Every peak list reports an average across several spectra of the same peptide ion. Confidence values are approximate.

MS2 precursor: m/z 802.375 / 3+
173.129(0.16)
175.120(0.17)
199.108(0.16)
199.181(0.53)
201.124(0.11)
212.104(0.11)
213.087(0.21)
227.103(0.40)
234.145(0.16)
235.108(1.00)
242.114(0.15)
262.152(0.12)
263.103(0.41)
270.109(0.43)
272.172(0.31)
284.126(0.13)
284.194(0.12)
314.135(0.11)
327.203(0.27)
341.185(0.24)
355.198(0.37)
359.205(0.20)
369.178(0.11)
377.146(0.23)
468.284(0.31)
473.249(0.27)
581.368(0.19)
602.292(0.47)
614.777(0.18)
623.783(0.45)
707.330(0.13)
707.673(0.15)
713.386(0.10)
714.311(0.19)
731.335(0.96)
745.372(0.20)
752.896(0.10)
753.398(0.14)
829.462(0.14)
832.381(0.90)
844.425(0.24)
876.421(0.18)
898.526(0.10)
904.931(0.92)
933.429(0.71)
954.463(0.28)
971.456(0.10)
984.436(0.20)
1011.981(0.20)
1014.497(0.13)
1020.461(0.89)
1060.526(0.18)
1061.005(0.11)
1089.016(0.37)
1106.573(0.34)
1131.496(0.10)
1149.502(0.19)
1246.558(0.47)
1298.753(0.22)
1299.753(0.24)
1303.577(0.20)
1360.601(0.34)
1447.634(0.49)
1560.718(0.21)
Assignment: DFN(+0.98)PSGIILSGGPESTTEENSPR
How sure: high
Chemical formula: C101H157N27O41
Theoretical neutral mass: 2404.1030 Da
Protein: GMP synthase [glutamine-hydrolyzing] (guaA, P04079)
Fragment matches: a2 at 235.11; y6 at 731.34; y7 at 832.38; y9 at 1020.46; y8 at 933.43; y14 at 1447.63; y5 at 602.29; y11 at 1246.56; y11²⁺ at 623.78; b2 at 263.10; PE internal at 227.10; PSGI internal at 355.20; y13 at 1360.60; y2 at 272.17; PSGII internal at 468.28; y4 at 473.25; y15 at 1560.72; N(+0.98)P internal at 213.09; y3 at 359.21; y12 at 1303.58; b7-H2O at 714.31; PSGIIL internal at 581.37; y10 at 1149.50; y11-H2O²⁺ at 614.78; y1 at 175.12; PE-CO internal at 199.11; LS-CO internal at 173.13; PSG internal at 242.11; y20²⁺ at 1014.50; GPE internal at 284.13; GII internal at 284.19; LS internal at 201.12; GGP internal at 212.10; PES internal at 314.14; y10-H2O at 1131.50

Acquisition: The sample was sourced from Escherichia coli. Fragmentation type: HCD.